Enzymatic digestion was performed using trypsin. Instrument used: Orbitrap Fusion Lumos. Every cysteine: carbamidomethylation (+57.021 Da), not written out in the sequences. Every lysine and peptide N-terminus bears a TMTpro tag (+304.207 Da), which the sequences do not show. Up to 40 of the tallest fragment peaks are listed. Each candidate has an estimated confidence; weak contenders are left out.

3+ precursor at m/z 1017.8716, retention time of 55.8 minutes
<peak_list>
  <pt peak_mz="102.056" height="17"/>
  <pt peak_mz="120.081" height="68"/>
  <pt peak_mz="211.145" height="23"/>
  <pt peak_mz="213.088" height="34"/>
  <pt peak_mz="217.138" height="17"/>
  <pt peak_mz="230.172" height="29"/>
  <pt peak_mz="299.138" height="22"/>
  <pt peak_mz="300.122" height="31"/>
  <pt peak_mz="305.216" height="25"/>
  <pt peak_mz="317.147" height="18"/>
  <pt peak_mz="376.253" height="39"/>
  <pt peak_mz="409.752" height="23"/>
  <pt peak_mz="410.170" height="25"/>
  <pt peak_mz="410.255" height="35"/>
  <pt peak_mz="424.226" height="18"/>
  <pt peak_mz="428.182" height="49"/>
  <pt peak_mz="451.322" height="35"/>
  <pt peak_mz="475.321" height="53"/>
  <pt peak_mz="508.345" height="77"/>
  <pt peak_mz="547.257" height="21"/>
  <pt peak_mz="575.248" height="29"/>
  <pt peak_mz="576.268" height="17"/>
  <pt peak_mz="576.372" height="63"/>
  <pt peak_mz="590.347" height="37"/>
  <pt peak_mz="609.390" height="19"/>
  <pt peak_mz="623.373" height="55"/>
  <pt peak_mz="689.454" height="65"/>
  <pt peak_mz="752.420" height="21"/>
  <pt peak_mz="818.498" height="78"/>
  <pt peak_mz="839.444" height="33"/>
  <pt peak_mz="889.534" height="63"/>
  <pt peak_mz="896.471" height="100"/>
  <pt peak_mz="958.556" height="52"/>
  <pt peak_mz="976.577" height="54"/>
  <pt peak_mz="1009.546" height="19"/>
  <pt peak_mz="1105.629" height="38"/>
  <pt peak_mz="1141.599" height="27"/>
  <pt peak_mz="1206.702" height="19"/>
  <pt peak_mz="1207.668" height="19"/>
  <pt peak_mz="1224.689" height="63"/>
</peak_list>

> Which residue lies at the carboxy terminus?
Lysine, symbol K.

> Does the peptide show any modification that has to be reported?
No modifications to list.

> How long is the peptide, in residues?
The peptide has 23 residues.

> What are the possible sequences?
AVTLEASFTPDSQFIMIGSEDGK
Certainty: 0.99

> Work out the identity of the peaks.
{"451.322": "y1", "508.345": "y2", "623.373": "y3", "752.420": "y4", "839.444": "y5", "896.471": "y6", "1009.546": "y7", "376.253": "b1", "475.321": "b2", "576.372": "b3", "689.454": "b4", "818.498": "b5", "889.534": "b6", "976.577": "b7", "1224.689": "b9", "958.556": "b7-H2O", "1105.629": "b8-H2O", "213.088": "internal PD", "300.122": "internal PDS", "428.182": "internal PDSQ", "575.248": "internal PDSQF", "102.056": "Imm-E", "120.081": "Imm-F", "305.216": "tag ion"}